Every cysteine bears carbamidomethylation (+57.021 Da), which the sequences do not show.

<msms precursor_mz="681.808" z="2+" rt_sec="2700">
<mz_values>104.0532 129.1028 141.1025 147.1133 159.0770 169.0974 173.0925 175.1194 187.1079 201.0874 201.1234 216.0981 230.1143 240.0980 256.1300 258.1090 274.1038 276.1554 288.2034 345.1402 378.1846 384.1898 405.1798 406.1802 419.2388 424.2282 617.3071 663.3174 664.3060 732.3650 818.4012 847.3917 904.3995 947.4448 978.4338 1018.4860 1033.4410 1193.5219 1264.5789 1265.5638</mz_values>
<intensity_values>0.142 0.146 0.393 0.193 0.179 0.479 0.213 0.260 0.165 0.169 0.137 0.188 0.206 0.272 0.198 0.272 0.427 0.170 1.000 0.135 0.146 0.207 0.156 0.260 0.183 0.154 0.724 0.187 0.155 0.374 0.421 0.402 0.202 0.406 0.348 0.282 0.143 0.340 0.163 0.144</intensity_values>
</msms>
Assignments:
- 175.1194: y1
- 818.4012: y8
- 947.4448: y9
- 1018.4860: y10
- 159.0770: b2
- 274.1038: b3
- 345.1402: b4
Rank 1: TGDAAEGTDLGAER [90%]
Molecular formula: C53H87N17O25
Explained intensity: 20%
Cleavages seen: 6 of 13
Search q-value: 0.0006
Residues the ladder does not order: T1-G2, G7-E13

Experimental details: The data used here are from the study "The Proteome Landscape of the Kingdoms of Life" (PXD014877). Automated in-StageTip (PreOmics iST) lysis, reduction and alkylation at 95 °C, trypsin/LysC digestion; eukaryotic peptides fractionated into 8 high-pH reversed-phase fractions; nanoLC on uPAC micropillar columns, label-free DDA on Q Exactive HF-X. Experimental condition: organism: Gallus gallus; fraction: high-pH fraction 7. The proteins underwent trypsin digestion. Peptide fragmentation: HCD.